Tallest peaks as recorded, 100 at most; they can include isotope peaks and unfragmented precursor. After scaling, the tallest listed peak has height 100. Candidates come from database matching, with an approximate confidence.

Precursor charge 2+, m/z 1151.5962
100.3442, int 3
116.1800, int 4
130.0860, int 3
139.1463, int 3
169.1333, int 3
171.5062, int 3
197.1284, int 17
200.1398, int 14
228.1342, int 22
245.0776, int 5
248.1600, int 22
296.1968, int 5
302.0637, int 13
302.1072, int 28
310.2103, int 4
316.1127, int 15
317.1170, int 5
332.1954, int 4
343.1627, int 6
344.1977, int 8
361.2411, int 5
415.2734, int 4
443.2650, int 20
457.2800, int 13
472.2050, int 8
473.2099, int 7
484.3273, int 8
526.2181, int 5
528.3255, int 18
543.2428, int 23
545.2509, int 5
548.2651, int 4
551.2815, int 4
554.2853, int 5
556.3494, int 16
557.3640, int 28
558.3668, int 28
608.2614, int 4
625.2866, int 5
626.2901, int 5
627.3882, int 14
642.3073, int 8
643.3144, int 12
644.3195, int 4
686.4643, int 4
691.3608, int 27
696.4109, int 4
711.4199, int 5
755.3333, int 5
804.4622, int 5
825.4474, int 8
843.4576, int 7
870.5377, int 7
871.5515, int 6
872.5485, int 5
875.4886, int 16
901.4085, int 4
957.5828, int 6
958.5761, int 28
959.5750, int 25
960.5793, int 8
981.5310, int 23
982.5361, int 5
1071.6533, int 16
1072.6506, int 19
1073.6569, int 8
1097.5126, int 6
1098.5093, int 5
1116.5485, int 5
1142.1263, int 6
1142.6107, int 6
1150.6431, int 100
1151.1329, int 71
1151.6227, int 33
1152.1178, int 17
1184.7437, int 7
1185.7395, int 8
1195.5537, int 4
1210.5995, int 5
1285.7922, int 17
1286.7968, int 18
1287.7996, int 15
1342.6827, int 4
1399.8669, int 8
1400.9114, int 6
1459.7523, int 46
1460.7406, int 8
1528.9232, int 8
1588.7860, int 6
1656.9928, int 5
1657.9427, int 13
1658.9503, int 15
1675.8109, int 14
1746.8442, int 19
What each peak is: 691.3608: y7, 875.4886: y9, 1459.7523: y14, 1588.7860: y15, 1675.8109: y16, 1746.8442: y17, 197.1284: b2, 296.1968: b3, 443.2650: b4, 556.3494: b5, 627.3882: b6, 843.4576: b8, 130.0860: y1-17, 696.4109: b7-18, 825.4474: b8-18, 169.1333: a2, 415.2734: a4, 1142.6107: precursor-18^2, 332.1954: int. FIA, 344.1977: int. PVF, 457.2800: int. PVFI
Peptide: VPVFIASEPLDC(cam)VAIGTGESLK [very likely]
Formula: C103H168N24O33S; Theoretical neutral mass: 2301.1926 Da; Explained intensity: 23%; Bond coverage: 9 of 21; Observed mass: 2301.178 Da; Order taken from the database: V1-P2, P9-V13, A14-I15, G16-K22

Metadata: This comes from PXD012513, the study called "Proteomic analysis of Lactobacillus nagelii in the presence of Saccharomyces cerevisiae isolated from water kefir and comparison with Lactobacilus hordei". Experimental condition: organism: Liquorilactobacillus hordei; strain: TMW 1.1822; material: whole culture cells; treatment: none (single culture); time: 10 hour; medium: water kefir medium. Digestion protease: trypsin. Mass spectrometer: Q Exactive HF. Fragmentation method: HCD.